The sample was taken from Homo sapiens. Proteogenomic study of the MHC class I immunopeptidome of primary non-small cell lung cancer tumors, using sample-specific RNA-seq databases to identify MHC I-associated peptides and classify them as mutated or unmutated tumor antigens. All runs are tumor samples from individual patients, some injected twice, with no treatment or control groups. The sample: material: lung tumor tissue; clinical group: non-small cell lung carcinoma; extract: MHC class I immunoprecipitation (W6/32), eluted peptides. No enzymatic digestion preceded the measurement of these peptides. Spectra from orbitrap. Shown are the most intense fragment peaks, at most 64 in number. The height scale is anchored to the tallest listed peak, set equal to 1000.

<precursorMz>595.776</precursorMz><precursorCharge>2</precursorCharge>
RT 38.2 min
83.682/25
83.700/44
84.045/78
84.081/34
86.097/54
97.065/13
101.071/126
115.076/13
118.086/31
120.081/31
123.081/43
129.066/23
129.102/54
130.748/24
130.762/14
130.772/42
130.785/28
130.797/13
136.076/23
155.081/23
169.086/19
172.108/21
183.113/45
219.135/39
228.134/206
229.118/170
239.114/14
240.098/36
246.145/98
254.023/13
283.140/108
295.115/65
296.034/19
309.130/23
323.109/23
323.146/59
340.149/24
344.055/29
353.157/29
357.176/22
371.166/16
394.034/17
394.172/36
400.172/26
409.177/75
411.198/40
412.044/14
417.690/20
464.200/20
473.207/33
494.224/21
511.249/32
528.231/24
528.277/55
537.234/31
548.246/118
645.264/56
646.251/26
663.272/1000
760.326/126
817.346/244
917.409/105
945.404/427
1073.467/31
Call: REFDDPGQQV
Conf.: very strong
Formula: C50H75N15O19; Calculated mass: 1189.5364 Da; Bond coverage: 6 of 9; From protein: Zinc finger protein 397 (ZNF397, Q8NF99); Location: 130-139; Taxon: Homo sapiens; Observed mass: 1189.537 Da
Fragment assignments: Imm-E-H2O 84.045, Imm-Q 101.071, y1 118.086, Imm-F 120.081, internal PG 155.081, y2-H2O 228.134, y2-NH3 229.118, y2 246.145, internal PGQ 283.140, y3-NH3 357.176, b7-H2O++ 400.172, b7++ 409.177, internal PGQQ 411.198, b8-H2O++ 464.200, b8++ 473.207, y5-NH3 511.249, b9-H2O++ 528.231, y5 528.277, b9++ 537.234, b4 548.246, b5-H2O 645.264, b5-NH3 646.251, b5 663.272, b6 760.326, b7 817.346, a8 917.409, b8 945.404, b9 1073.467